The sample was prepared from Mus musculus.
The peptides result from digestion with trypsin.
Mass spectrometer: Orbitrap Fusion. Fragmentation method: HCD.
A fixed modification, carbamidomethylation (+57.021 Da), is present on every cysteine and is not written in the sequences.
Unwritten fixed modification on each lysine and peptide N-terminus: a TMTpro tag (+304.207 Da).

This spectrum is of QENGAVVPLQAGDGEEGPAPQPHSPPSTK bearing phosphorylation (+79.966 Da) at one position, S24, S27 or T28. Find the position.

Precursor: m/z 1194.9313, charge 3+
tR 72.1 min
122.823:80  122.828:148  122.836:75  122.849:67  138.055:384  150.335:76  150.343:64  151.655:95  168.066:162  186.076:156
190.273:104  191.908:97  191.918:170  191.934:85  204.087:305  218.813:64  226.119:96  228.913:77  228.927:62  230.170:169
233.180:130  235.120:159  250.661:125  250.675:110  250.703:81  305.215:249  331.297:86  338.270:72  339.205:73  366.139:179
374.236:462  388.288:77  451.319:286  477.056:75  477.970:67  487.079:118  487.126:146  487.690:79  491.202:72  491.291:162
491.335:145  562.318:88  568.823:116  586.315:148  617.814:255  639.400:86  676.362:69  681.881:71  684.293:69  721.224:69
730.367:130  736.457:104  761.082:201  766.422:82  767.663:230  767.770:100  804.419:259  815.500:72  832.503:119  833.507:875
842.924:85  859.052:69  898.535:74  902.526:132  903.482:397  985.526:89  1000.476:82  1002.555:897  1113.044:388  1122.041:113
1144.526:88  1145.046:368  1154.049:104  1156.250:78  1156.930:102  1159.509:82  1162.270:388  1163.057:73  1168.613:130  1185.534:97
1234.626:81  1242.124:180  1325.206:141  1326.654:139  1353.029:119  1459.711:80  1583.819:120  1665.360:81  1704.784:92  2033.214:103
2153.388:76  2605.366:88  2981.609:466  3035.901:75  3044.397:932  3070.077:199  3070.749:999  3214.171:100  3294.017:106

y3 at 639.400, y4 at 736.457 and y5 at 833.507 will fit S24 but will not fit S27. What is seen for y3 at 639.400, y4 at 736.457 and y5 at 833.507 fits S24 and does not fit T28. The site is S24: QENGAVVPLQAGDGEEGPAPQPHS[Phospho]PPSTK.

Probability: 99%
Fragment matches:
1002.555 → b7
833.507 → y5
903.482 → b6
1162.270 → prec-H3PO4³⁺
451.319 → y1
804.419 → b5
617.814 → y8²⁺
305.215 → intact tag
1242.124 → y22-H3PO4²⁺
1326.654 → b24-H3PO4²⁺
902.526 → y6-H3PO4
730.367 → y10²⁺
1583.819 → b13
568.823 → y8-H3PO4²⁺
736.457 → y4
226.119 → internal GPA
985.526 → b7-NH3
562.318 → b2
639.400 → y3
842.924 → y13²⁺
1000.476 → y16²⁺
1234.626 → y8
1459.711 → y10
339.205 → internal PLQ
815.500 → y5-H2O
676.362 → b3